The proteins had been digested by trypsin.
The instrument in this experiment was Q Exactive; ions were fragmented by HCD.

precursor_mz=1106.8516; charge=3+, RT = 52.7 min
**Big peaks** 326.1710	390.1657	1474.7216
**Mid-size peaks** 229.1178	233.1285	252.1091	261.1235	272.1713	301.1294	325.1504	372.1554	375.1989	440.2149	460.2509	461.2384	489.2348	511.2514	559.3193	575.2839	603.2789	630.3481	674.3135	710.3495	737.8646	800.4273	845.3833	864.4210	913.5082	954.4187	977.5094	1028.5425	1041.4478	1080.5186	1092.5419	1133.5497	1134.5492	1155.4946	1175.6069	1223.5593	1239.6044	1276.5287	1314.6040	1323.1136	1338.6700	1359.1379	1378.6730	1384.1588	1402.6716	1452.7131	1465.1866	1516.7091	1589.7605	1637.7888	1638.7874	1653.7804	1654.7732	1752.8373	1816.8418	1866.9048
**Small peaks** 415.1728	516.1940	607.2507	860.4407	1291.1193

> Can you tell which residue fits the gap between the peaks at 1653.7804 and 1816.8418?
Delta = 163.0614; match: tyrosine (Y) (residue mass 163.0633).

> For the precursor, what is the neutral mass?
Computed: 3317.533 Da. Method: (m/z − 1.00728) × 3.

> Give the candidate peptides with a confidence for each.
YPEVNASIDGDDIIYHNYFDISM[Oxidation]AVSTPR
Conf.: 99%

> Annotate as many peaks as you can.
272.1713: y2+ | 460.2509: y4+ | 559.3193: y5+ | 864.4210: y8+ | 977.5094: y9+ | 1092.5419: y10+ | 1239.6044: y11+ | 1402.6716: y12+ | 1516.7091: y13+ | 1653.7804: y14+ | 1816.8418: y15+ | 1323.1136: y23++ | 1465.1866: y26++ | 261.1235: b2+ | 390.1657: b3+ | 489.2348: b4+ | 603.2789: b5+ | 674.3135: b6+ | 1276.5287: b12+ | 800.4273: y8-CH4SO+ | 913.5082: y9-CH4SO+ | 1028.5425: y10-CH4SO+ | 1175.6069: y11-CH4SO+ | 1338.6700: y12-CH4SO+ | 1452.7131: y13-CH4SO+ | 1589.7605: y14-CH4SO+ | 1752.8373: y15-CH4SO+ | 1291.1193: y23-CH4SO++ | 1314.6040: y23-NH3++ | 372.1554: b3-H2O+ | 233.1285: a2+ | 461.2384: a4+ | 575.2839: a5+ | 326.1710: internal-PEV | 415.1728: internal-YHN | 440.2149: internal-PEVN | 511.2514: internal-PEVNA | 1654.7732: y14+ 13C

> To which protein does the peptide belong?
Dihydrolipoyllysine-residue succinyltransferase component of 2-oxoglutarate dehydrogenase complex (sucB, B6EHV5), residues 247 to 275.

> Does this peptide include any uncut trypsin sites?
No.

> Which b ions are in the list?
b2, b3, b4, b5, b6 and b12.